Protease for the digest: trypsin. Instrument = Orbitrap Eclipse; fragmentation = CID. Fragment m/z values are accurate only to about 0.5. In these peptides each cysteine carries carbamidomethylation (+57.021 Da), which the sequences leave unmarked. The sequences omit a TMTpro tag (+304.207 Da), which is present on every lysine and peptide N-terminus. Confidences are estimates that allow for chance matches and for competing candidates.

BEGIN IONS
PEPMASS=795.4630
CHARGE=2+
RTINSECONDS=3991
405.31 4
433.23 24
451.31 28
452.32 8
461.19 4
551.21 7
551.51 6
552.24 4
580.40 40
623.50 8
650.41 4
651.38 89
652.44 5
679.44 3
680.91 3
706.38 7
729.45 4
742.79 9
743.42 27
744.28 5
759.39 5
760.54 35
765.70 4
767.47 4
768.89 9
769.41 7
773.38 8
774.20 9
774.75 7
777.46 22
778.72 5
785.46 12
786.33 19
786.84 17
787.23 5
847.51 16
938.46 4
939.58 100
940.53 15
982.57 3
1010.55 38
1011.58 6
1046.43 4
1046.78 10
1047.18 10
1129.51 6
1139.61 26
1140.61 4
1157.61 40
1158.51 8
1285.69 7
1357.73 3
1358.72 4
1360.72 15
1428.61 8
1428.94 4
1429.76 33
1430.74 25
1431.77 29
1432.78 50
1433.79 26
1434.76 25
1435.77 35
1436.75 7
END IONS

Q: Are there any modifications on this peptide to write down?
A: None.

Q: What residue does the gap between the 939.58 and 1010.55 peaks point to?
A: Delta = 70.97; match: alanine (A) (residue mass 71.04).

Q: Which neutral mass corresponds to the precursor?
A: 1588.911 Da, which is the difference m/z − 1.00728 multiplied by 2.

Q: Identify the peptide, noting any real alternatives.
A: QFAPVYEK [99%]

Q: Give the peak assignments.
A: 939.58 [y5], 651.38 [b3], 580.40 [y2], 1157.61 [y7], 1010.55 [y6], 451.31 [y1], 743.42 [y3], 1139.61 [b7], 433.23 [b1], 786.33 [precursor-H2O++], 847.51 [b5], 940.53 [y5 13C], 623.50 [a3], 452.32 [y1 13C], 1158.51 [y7 13C], 1011.58 [y6 13C], 652.44 [b3 13C], 744.28 [y3 13C], 405.31 [a1], 982.57 [a6]

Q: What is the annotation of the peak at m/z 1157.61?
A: It is y7 at m/z 1157.61: the last 7 residues (FAPVYEK), charge 1+.